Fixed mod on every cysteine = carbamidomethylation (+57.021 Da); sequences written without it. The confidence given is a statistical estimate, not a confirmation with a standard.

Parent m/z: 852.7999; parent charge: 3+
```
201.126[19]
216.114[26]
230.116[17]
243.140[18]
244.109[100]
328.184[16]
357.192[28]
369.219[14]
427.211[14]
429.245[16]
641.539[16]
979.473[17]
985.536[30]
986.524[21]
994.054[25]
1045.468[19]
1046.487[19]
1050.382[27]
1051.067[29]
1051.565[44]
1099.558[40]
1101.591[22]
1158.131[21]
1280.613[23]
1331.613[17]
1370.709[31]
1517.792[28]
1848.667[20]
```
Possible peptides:
- GWLVDLLNKFGTLNGFQILHDR [low]
- GWLVDLINKFGTLNGFQILHDR [low]
Leucine and isoleucine cannot be told apart here.
Neutral mass: 2555.378 Da
Matched peaks (best match):
- 216.11: a2
- 244.11: b2
- 357.19: b3
- 427.21: y3
- 985.54: y8
- 1051.07: y18^2
- 1051.57: y18^2 13C
- 1099.56: y9
- 1370.71: y12
- 1517.79: y13

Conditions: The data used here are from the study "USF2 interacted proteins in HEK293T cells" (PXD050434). Species of origin: Homo sapiens. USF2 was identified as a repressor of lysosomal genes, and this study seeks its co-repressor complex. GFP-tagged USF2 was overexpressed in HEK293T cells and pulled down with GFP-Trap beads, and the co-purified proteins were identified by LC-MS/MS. Sample details: strain: HEK293T; material: cells; genotype: overexpression of GFP-USF2; treatment: GFP-Trap pull-down (bait GFP-USF2); extract: GFP-Trap eluate. Digestion protease: trypsin. Recorded with HCD fragmentation (instrument: Orbitrap Exploris 240).